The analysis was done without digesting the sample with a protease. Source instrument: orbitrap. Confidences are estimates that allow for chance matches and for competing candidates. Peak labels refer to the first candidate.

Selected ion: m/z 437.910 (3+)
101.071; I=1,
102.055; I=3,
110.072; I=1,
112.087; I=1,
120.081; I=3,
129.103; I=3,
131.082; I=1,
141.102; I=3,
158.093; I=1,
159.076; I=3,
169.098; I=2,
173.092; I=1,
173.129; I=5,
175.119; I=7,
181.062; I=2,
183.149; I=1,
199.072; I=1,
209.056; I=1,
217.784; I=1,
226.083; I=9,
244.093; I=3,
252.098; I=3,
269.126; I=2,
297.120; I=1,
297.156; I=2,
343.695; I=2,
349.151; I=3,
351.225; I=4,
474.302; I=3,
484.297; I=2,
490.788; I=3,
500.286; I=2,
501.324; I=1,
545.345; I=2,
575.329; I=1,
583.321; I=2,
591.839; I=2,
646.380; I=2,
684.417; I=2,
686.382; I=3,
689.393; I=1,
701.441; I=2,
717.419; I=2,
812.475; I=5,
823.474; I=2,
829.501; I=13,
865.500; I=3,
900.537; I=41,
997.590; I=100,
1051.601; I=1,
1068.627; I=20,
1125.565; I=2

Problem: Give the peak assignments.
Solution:
m/z 175.119: y1 +R
m/z 501.324: y4 +GIR
m/z 701.441: y6 +SI
m/z 351.225: y6 2+
m/z 829.501: y7 +Q
m/z 900.537: y8 +A
m/z 997.590: y9 +P
m/z 1068.627: y10 +A
m/z 591.839: y11 2+ +N
m/z 244.093: b2 +EN
m/z 158.093: y1-NH3
m/z 484.297: y4-NH3
m/z 684.417: y6-NH3
m/z 812.475: y7-NH3
m/z 490.788: y9-NH3 2+
m/z 1051.601: y10-NH3
m/z 583.321: y11-NH3 2+
m/z 226.083: b2-H2O
m/z 297.120: b3-H2O
m/z 102.055: a1
m/z 141.102: int. AP-CO
m/z 169.098: int. AP
m/z 297.156: int. PAQ
m/z 101.071: Q immonium
m/z 112.087: R-NH3 immonium

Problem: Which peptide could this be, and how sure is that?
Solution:
1. ENAPAQSIGIRR | secure, 99%

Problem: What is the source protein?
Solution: [F-actin]-monooxygenase MICAL3 (MICAL3, Q7RTP6), residues 735 to 746.

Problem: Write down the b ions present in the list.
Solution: b2.